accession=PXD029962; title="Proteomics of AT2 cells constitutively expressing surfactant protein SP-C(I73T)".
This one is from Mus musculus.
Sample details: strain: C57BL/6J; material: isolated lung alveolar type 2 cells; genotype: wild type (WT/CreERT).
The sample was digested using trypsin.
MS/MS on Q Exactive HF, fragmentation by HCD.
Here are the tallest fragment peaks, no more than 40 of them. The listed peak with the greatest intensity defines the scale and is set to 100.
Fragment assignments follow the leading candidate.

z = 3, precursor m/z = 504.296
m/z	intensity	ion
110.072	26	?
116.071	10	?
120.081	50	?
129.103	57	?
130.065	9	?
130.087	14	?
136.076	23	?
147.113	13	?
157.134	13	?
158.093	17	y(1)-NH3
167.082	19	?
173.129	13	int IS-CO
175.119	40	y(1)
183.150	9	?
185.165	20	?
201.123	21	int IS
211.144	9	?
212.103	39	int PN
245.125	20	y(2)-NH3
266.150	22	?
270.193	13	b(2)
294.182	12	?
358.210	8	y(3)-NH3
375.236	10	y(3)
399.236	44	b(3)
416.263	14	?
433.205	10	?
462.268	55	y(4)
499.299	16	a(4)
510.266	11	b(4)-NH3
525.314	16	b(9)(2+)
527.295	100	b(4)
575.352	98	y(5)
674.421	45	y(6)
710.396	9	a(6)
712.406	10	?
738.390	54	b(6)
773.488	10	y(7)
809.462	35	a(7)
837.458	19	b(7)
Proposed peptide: RLEQPNVVISLSR
ID confidence: very high
Modified residues: none; Theoretical neutral mass: 1509.8627 Da; Explained intensity: 67%; Cleavages seen: 9 of 12; Observed mass: 1509.866 Da; Order taken from the database: R1-L2, P5-N6, L11-S12